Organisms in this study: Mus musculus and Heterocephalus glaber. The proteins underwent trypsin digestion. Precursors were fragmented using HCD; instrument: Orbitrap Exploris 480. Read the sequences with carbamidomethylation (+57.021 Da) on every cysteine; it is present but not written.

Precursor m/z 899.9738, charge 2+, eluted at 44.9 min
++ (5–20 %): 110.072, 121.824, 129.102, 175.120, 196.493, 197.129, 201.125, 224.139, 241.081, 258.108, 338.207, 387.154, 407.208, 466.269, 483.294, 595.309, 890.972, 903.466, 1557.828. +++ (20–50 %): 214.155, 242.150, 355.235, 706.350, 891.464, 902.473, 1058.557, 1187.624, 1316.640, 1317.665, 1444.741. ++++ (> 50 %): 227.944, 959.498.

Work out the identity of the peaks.
175.120: y(1) | 407.208: y(3) | 706.350: y(6) | 902.473: y(8) | 959.498: y(9) | 1058.557: y(10) | 1187.624: y(11) | 1316.640: y(12) | 242.150: b(2) | 355.235: b(3) | 483.294: b(4) | 224.139: b(2)-18 | 338.207: b(3)-17 | 466.269: b(4)-17 | 595.309: b(5)-17 | 214.155: a(2) | 890.972: precursor-18(2+) | 891.464: precursor-17(2+) | 197.129: internal PV | 258.108: internal QE | 387.154: internal QEE

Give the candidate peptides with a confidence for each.
QLLQEEVGPVGLETMR
Probability: 0.99

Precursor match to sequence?
With a calculated m/z of 899.9720, the error comes to +2.0 ppm.

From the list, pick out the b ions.
b2, b3 and b4.